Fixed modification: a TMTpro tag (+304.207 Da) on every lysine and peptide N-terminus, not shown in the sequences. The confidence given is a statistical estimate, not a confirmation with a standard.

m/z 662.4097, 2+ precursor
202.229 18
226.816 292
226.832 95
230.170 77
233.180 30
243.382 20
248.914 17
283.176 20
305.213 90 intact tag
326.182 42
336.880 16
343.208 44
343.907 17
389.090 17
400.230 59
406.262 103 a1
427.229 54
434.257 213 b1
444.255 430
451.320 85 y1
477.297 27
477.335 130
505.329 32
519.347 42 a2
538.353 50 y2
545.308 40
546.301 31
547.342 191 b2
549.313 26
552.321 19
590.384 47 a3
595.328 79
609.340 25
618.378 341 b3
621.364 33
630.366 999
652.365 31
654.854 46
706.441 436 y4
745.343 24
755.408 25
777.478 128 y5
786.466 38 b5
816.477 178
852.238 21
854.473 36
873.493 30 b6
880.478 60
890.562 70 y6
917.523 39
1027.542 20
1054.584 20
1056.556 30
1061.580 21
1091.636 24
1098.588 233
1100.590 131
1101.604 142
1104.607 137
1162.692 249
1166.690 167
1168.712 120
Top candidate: ELAPASK [95%]
Elemental formula: C47[13C]14H104N10[15N]4O17
Calculated mass: 1322.8055 Da
Error: -0.5 ppm
Share of listed intensity explained: 30%
Bond coverage: 5 of 6
Observed mass: 1322.805 Da
Another precursor seems to contribute: TVM(ox)LDTPAR (2+, m/z 662.37): 343.21 [y3], 444.26 [y4], 505.33 [b2], 652.37 [b3], 880.48 [b5]

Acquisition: Proteins were proteolysed with trypsin. Spectra from Orbitrap Fusion Lumos.